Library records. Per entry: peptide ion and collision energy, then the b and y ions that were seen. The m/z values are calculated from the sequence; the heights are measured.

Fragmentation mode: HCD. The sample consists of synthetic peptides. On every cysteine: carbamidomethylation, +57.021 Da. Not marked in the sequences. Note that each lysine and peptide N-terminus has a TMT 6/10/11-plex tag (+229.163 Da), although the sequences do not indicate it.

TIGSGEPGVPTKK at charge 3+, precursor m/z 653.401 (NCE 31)
331.2179: I = 1200 b1,
367.2704: I = 100 y2²⁺,
376.2757: I = 600 y1,
444.3019: I = 1000 b2,
466.3207: I = 10000 y4²⁺,
501.3234: I = 400 b3,
515.8549: I = 700 y5²⁺,
544.3656: I = 100 y6²⁺,
588.3555: I = 400 b4,
592.8920: I = 8599 y7²⁺,
645.3769: I = 700 b5,
685.9240: I = 600 y9²⁺,
729.4401: I = 800 y10²⁺,
733.5336: I = 100 y2,
757.9507: I = 2200 y11²⁺,
774.4195: I = 5498 b6,
791.9639: I = 700 b12²⁺,
814.4928: I = 1899 y12²⁺,
834.5813: I = 200 y3,
928.4937: I = 2500 b8,
931.6341: I = 5098 y4,
1027.5621: I = 3000 b9,
1184.7767: I = 500 y7

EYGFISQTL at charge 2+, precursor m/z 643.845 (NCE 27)
132.1019: I = 800 y1,
233.1496: I = 5498 y2,
359.2128: I = 400 b1,
361.2082: I = 400 y3,
448.2402: I = 500 y4,
561.3243: I = 200 y5,
579.2976: I = 1000 b3,
726.3660: I = 8198 b4,
839.4501: I = 10000 b5,
926.4821: I = 3401 b6,
1054.5406: I = 3401 b7,
1155.5884: I = 300 b8

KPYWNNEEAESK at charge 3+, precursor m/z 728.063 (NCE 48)
294.2177: I = 5200 b1²⁺,
342.7441: I = 1899 b2²⁺,
376.2757: I = 7300 y1,
424.2757: I = 5801 b3²⁺,
463.3078: I = 10000 y2,
517.3154: I = 1899 b4²⁺,
574.3369: I = 4299 b5²⁺,
587.4281: I = 8999 b1,
592.3503: I = 3601 y3,
631.3583: I = 1700 b6²⁺,
663.3875: I = 4099 y4,
684.4809: I = 500 b2,
695.8796: I = 700 b7²⁺,
792.4301: I = 1500 y5,
847.5442: I = 1200 b3,
921.4727: I = 400 y6,
1035.5156: I = 400 y7,
1149.5585: I = 400 y8

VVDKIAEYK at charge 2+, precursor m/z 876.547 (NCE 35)
329.2386: I = 4099 b1,
376.2757: I = 3799 y1,
428.3070: I = 1801 b2,
450.7996: I = 400 b4²⁺,
507.3416: I = 300 b5²⁺,
539.3391: I = 5000 y2,
542.8602: I = 400 b6²⁺,
543.3340: I = 6699 b3,
605.3840: I = 10000 y6²⁺,
607.3815: I = 1500 b7²⁺,
662.8975: I = 1000 y7²⁺,
668.3817: I = 2300 y3,
688.9131: I = 600 b8²⁺,
712.4317: I = 2600 y8²⁺,
739.4188: I = 4099 y4,
852.5028: I = 2000 y5,
900.5919: I = 3799 b4,
1013.6760: I = 3000 b5,
1084.7130: I = 2100 b6,
1209.7607: I = 4600 y6,
1213.7556: I = 4099 b7,
1324.7877: I = 2100 y7,
1376.8190: I = 1600 b8,
1423.8561: I = 2300 y8

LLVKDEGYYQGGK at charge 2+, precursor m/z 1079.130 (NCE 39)
343.2543: I = 10000 b1,
376.2757: I = 4399 y1,
433.2972: I = 2900 y2,
456.3383: I = 9902 b2,
490.3187: I = 7998 y3,
555.4067: I = 5698 b3,
618.3773: I = 4099 y4,
781.4406: I = 4399 y5,
801.9301: I = 1300 y10²⁺,
834.4741: I = 2200 b10²⁺,
851.4642: I = 1400 y11²⁺,
862.9848: I = 600 b11²⁺,
908.0063: I = 1899 y12²⁺,
912.6647: I = 2400 b4,
944.5039: I = 800 y6,
1001.5254: I = 3799 y7,
1027.6915: I = 7402 b5,
1130.5680: I = 3501 y8,
1156.7341: I = 1600 b6,
1213.7556: I = 1300 b7,
1245.5948: I = 2000 y9,
1376.8190: I = 1300 b8,
1602.8528: I = 600 y10

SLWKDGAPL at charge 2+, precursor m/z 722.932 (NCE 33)
229.1547: I = 2400 y2,
317.2022: I = 700 b1,
430.2863: I = 700 b2,
487.3154: I = 600 b4²⁺,
544.8289: I = 8198 b5²⁺,
573.3396: I = 1801 b6²⁺,
608.8582: I = 10000 b7²⁺,
616.3656: I = 400 b3,
657.3845: I = 900 b8²⁺,
829.4981: I = 400 y6,
1015.5774: I = 500 y7,
1088.6505: I = 200 b5,
1128.6615: I = 300 y8,
1145.6719: I = 200 b6,
1216.7090: I = 1400 b7

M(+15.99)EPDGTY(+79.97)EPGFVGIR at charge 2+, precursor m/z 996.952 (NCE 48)
175.1190: I = 9902 y1,
288.2030: I = 1400 y2,
345.2245: I = 3301 y3,
373.2214: I = 3401 y7²⁺,
377.2056: I = 1300 b1,
444.2929: I = 2400 y4,
506.2482: I = 800 b2,
591.3613: I = 1200 y5,
648.3828: I = 700 y6,
718.3279: I = 300 b4,
745.4355: I = 10000 y7,
874.4781: I = 300 y8,
876.3970: I = 300 b6,
1117.5078: I = 700 y9,
1275.5769: I = 1300 y11

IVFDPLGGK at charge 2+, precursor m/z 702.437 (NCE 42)
343.2543: I = 9399 b1,
376.2757: I = 1500 y1,
433.2972: I = 1700 y2,
442.3227: I = 5098 b2,
490.3187: I = 4099 y3,
589.3911: I = 1400 b3,
603.4027: I = 1000 y4,
700.4555: I = 10000 y5,
704.4180: I = 5698 b4,
801.4708: I = 200 b5,
815.4824: I = 700 y6,
914.5549: I = 200 b6,
962.5508: I = 500 y7,
1061.6193: I = 500 y8

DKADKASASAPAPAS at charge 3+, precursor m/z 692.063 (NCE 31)
177.0870: I = 3501 y2,
274.1397: I = 200 y3,
345.1768: I = 10000 y4,
351.7312: I = 100 b2²⁺,
444.7632: I = 1200 b4²⁺,
513.2667: I = 1300 y6,
623.3922: I = 200 b5²⁺,
702.4267: I = 600 b7²⁺,
781.4613: I = 3999 b9²⁺,
865.5062: I = 8701 b11²⁺,
888.5191: I = 400 b4,
949.5511: I = 800 b13²⁺

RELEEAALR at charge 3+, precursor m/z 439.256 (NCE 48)
175.1190: I = 10000 y1,
193.6393: I = 2900 b1²⁺,
258.1606: I = 1700 b2²⁺,
288.2030: I = 1600 y2,
314.7026: I = 600 b3²⁺,
359.2401: I = 2100 y3,
379.2239: I = 3501 b4²⁺,
386.2713: I = 500 b1,
430.2773: I = 3301 y4,
443.7452: I = 6299 b5²⁺,
479.2638: I = 1801 b6²⁺,
514.7823: I = 300 b7²⁺,
515.3139: I = 300 b2,
559.3198: I = 1700 y5,
628.3979: I = 200 b3,
688.3624: I = 700 y6,
757.4406: I = 600 b4,
801.4465: I = 500 y7,
886.4832: I = 1100 b5,
930.4891: I = 500 y8,
957.5203: I = 400 b6

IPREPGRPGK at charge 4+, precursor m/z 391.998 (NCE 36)
265.6786: I = 2300 y3²⁺,
280.8466: I = 800 y6³⁺,
298.7077: I = 3201 b3²⁺,
343.2543: I = 6802 b1,
345.8802: I = 1100 b7³⁺,
363.2290: I = 2700 b4²⁺,
372.2399: I = 1899 y5²⁺,
376.2757: I = 4099 y1,
397.2383: I = 400 b9³⁺,
408.2455: I = 2600 y9³⁺,
420.7663: I = 10000 y6²⁺,
433.2972: I = 4399 y2,
440.2661: I = 2000 b6²⁺,
485.2876: I = 1600 y7²⁺,
518.3167: I = 300 b7²⁺,
530.3500: I = 6001 y3,
595.3538: I = 300 b9²⁺,
611.8645: I = 300 y9²⁺

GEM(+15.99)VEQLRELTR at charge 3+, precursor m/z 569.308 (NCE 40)
175.1190: I = 10000 y1,
276.1666: I = 900 y2,
287.1917: I = 900 b1,
389.2507: I = 2500 y3,
394.2429: I = 300 y6²⁺,
416.2343: I = 3999 b2,
458.2722: I = 2300 y7²⁺,
518.2933: I = 2100 y4,
522.7935: I = 600 y8²⁺,
563.2697: I = 1000 b3,
572.3276: I = 1400 y9²⁺,
662.3381: I = 500 b4,
674.3944: I = 500 y5,
766.4030: I = 600 b11²⁺,
915.5370: I = 300 y7

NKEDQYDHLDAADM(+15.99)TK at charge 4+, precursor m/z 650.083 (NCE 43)
344.2131: I = 300 b1,
351.2392: I = 300 b2²⁺,
376.2757: I = 2800 y1,
415.7604: I = 700 b3²⁺,
473.2739: I = 5400 b4²⁺,
477.3234: I = 2100 y2,
496.9210: I = 1899 b8³⁺,
534.6157: I = 200 b9³⁺,
537.3032: I = 2400 b5²⁺,
572.9579: I = 2800 b10³⁺,
596.6370: I = 200 b11³⁺,
618.8349: I = 1100 b6²⁺,
624.3588: I = 300 y3,
658.6583: I = 100 b13³⁺,
676.3483: I = 10000 b7²⁺,
739.3857: I = 200 y4,
744.8778: I = 700 b8²⁺,
810.4229: I = 100 y5,
858.9333: I = 200 b10²⁺,
945.5406: I = 200 b4,
1351.6895: I = 200 b7